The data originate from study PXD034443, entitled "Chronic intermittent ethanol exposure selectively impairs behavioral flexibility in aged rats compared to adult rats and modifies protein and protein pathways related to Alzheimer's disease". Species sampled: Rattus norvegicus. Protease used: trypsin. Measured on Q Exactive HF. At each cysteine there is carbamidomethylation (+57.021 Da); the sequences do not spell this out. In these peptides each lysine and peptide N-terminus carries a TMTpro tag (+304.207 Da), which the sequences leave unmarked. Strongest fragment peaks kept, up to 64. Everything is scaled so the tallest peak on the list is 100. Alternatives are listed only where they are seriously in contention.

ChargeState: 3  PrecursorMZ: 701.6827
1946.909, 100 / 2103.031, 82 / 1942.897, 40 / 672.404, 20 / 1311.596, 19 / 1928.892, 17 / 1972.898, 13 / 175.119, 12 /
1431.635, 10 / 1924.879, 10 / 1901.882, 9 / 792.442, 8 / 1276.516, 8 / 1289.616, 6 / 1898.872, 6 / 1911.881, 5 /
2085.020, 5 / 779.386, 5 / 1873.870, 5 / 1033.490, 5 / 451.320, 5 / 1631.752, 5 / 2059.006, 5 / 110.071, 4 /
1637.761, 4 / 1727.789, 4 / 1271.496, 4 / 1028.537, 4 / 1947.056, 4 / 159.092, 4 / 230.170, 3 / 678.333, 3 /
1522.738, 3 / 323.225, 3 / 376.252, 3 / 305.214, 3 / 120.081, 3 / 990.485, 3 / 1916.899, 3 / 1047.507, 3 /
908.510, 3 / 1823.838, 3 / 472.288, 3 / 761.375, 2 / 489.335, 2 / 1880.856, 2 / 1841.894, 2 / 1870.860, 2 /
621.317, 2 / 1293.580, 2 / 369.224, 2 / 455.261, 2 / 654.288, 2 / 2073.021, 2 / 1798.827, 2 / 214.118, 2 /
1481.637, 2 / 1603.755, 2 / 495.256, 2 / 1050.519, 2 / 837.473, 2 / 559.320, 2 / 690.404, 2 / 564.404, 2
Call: ALSTDCTPSGDLSPLSR, carrying a sodium ion in place of a proton (+21.982 Da) at an undetermined site - fairly high, 90%
Precursor neutral mass: 2102.026 Da
Explained peaks:
1946.909, 100 n/a / 2103.031, 82 precursor / 1942.897, 40 n/a / 672.404, 20 y6 / 1311.596, 19 n/a / 1928.892, 17 n/a / 1972.898, 13 n/a / 175.119, 12 y1 /
1431.635, 10 b11 / 1924.879, 10 n/a / 1901.882, 9 n/a / 792.442, 8 n/a / 1276.516, 8 n/a / 1289.616, 6 y12 / 1898.872, 6 n/a / 1911.881, 5 n/a /
2085.020, 5 n/a / 779.386, 5 n/a / 1873.870, 5 n/a / 1033.490, 5 n/a / 451.320, 5 n/a / 1631.752, 5 b13 / 2059.006, 5 n/a / 110.071, 4 n/a /
1637.761, 4 n/a / 1727.789, 4 y16 / 1271.496, 4 n/a / 1028.537, 4 y10 / 1947.056, 4 n/a / 159.092, 4 n/a / 230.170, 3 n/a / 678.333, 3 n/a /
1522.738, 3 n/a / 323.225, 3 n/a / 376.252, 3 b1 / 305.214, 3 intact tag / 120.081, 3 n/a / 990.485, 3 n/a / 1916.899, 3 n/a / 1047.507, 3 n/a /
908.510, 3 n/a / 1823.838, 3 n/a / 472.288, 3 y4 / 761.375, 2 n/a / 489.335, 2 b2 / 1880.856, 2 n/a / 1841.894, 2 b15 / 1870.860, 2 n/a /
621.317, 2 n/a / 1293.580, 2 n/a / 369.224, 2 n/a / 455.261, 2 y4-NH3 / 654.288, 2 n/a / 2073.021, 2 n/a / 1798.827, 2 n/a / 214.118, 2 n/a /
1481.637, 2 n/a / 1603.755, 2 a13 / 495.256, 2 n/a / 1050.519, 2 n/a / 837.473, 2 n/a / 559.320, 2 y5 / 690.404, 2 n/a / 564.404, 2 n/a